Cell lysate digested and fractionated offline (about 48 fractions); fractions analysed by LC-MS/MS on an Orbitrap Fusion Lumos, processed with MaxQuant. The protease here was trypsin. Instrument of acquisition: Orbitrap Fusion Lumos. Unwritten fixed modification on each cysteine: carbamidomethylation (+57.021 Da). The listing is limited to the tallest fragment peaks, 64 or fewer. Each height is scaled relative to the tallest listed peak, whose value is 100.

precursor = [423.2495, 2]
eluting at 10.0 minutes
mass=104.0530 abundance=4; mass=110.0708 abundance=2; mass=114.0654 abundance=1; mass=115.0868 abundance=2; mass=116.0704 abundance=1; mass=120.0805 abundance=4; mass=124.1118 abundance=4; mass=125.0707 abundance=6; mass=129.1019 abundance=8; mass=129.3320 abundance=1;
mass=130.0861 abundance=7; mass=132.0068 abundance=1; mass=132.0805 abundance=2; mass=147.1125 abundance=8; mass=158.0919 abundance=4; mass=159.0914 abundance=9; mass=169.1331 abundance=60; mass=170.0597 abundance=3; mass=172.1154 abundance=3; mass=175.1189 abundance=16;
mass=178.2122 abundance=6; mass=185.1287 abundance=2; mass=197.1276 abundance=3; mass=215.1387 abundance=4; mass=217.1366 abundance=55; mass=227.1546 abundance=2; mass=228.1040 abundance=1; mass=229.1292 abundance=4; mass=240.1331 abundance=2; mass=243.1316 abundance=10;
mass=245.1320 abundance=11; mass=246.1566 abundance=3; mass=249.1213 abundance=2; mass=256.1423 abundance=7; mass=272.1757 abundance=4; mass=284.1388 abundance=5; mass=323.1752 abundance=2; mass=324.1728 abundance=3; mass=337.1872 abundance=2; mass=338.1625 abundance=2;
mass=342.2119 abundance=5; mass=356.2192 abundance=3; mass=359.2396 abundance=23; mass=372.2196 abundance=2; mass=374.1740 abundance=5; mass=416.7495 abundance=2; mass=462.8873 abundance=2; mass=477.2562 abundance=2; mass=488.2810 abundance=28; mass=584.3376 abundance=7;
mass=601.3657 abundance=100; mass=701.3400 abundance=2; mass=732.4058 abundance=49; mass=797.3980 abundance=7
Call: IMLELAR
Estimated confidence: almost certain
Other candidates: nothing close
PTMs: none
Molecular formula: C37H68N10O10S
Precursor mass error: +0.5 ppm
Backbone bonds with an ion: 6 of 6
Order not shown by the fragments: none
Explained peaks: imm M (104.0530) | y1-NH3 (158.0919) | y1 (175.1189) | internal LA (185.1287) | internal LE-CO (215.1387) | a2 (217.1366) | y2-NH3 (229.1292) | internal LE (243.1316) | b2 (245.1320) | y2 (246.1566) | y3-NH3 (342.2119) | internal LEL (356.2192) | y3 (359.2396) | internal MLE (374.1740) | y4 (488.2810) | y5-NH3 (584.3376) | y5 (601.3657) | y6 (732.4058)